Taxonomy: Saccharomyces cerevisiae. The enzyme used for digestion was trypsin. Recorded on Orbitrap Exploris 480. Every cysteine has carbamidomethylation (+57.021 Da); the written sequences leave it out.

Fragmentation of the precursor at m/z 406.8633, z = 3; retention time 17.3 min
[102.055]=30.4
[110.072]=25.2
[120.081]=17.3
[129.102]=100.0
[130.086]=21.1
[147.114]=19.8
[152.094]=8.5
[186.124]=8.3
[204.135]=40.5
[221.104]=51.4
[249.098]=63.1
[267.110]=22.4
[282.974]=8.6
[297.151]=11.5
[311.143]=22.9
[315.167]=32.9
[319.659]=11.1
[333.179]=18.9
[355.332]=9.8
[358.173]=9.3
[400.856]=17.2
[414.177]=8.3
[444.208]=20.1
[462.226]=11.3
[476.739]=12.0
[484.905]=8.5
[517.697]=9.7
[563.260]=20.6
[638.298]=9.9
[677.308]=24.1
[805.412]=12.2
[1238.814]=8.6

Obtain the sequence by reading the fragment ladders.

Precursor record: m/z 406.8633 | charge 3+ | neutral mass 1217.568 Da.

We read the y series from the C-terminus, starting from water plus a proton (19.018):
y1 147.114: +128.096 = K
y2 204.135: +57.021 = G
y3 333.179: +129.044 = E
y4 462.226: +129.047 = E
y5 563.260: +101.034 = T
y6 677.308: +114.048 = N
y7 805.412: +128.104 = K
Step from the last y ion to MH+: 413.16 = a gap, not read here

Beginning at a proton (1.007), read the b ions from the N-terminus:
b2 267.110: +266.103 = tentatively E + H, order unknown
b3 414.177: +147.067 = F

Result: [gap 266.103]FKNTEEGK, incomplete where a mass is shown.

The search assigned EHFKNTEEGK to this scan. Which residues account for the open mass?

EH accounts for the 266.103 gap (calc. 266.102).
The peptide's calculated mass is 1217.568 Da.

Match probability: 99%
Peak labels: 147.11 -> y1, 204.14 -> y2, 333.18 -> y3, 462.23 -> y4, 563.26 -> y5, 677.31 -> y6, 805.41 -> y7, 476.74 -> y8²⁺, 267.11 -> b2, 414.18 -> b3, 129.10 -> y1-H2O, 130.09 -> y1-NH3, 186.12 -> y2-H2O, 315.17 -> y3-H2O, 444.21 -> y4-H2O, 249.10 -> b2-H2O, 638.30 -> b5-H2O, 319.66 -> b5-H2O²⁺, 102.06 -> a1, 400.86 -> prec-H2O³⁺, 110.07 -> Imm-H, 120.08 -> Imm-F